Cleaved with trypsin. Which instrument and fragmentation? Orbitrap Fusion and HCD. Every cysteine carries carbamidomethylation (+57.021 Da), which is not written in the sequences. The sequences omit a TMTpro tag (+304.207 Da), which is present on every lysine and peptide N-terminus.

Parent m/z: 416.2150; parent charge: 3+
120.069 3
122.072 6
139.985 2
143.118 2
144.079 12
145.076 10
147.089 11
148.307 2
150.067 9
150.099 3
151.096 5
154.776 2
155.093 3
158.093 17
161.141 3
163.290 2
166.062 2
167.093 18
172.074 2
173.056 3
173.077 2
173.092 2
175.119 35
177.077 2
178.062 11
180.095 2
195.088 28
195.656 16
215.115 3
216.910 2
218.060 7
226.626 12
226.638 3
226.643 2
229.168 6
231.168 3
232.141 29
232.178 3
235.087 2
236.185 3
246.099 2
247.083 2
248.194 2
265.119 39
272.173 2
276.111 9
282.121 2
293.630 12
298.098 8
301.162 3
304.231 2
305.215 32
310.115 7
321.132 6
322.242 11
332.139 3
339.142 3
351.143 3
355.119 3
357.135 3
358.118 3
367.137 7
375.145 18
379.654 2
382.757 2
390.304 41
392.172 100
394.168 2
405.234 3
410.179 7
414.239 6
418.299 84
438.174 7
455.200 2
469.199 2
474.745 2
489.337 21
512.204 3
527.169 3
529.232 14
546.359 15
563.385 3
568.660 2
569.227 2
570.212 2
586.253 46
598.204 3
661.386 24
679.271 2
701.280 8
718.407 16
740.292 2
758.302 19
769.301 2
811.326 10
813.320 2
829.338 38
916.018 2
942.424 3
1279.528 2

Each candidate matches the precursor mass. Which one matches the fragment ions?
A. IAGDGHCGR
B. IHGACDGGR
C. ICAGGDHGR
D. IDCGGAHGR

A fits best.

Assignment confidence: high, 99%
Matched peaks: 158.09 y1-17 | 167.09 internal GH-28 | 173.06 internal GD | 175.12 y1 | 195.09 internal GH | 215.12 y2-17 | 218.06 internal CG | 232.14 y2 | 265.12 y4(2+) | 293.63 y5(2+) | 298.10 internal HC | 305.22 tag ion | 310.12 internal DGH | 351.14 y6(2+) | 355.12 internal GHC | 367.14 internal GDGH | 375.15 y3-17 | 379.65 y7(2+) | 390.30 a1 | 392.17 y3 | 418.30 b1 | 489.34 b2 | 512.20 y4-17 | 529.23 y4 | 546.36 b3 | 569.23 y5-17 | 586.25 y5 | 661.39 b4 | 701.28 y6 | 718.41 b5 | 740.29 y7-18 | 758.30 y7 | 811.33 y8-18 | 829.34 y8